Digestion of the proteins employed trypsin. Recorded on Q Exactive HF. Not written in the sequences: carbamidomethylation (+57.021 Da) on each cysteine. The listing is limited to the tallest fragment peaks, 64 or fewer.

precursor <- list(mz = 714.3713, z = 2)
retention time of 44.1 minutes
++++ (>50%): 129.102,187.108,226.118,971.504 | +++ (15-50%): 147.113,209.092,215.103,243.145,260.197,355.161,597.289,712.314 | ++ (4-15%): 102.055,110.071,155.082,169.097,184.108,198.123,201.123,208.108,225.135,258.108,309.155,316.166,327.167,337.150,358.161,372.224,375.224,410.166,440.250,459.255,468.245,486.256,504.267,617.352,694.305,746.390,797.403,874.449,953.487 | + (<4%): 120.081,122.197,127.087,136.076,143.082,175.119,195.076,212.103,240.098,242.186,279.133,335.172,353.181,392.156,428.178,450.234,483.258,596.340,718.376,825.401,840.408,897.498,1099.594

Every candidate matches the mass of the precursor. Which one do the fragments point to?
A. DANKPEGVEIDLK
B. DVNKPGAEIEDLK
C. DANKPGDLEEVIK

Option: B; peptide: DVNKPGAEIEDLK. Series b and y, matched ions: 5 for A, 11 for B and 3 for C.

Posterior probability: 0.99
Peak assignments: {"y1": 147.113, "y2": 260.197, "y3": 375.224, "y4": 504.267, "y5": 617.352, "y6": 746.390, "y8": 874.449, "y9": 971.504, "y9(2+)": 486.256, "y10": 1099.594, "b2": 215.103, "y1-18": 129.102, "y2-18": 242.186, "y9-18": 953.487, "a2": 187.108, "int(PGA)": 226.118, "int(GAE-18)": 240.098, "int(GAE)": 258.108, "int(PGAE)": 355.161, "int(IED)": 358.161, "int(PGAEI)": 468.245, "int(PGAEIE)": 597.289, "immonium E": 102.055}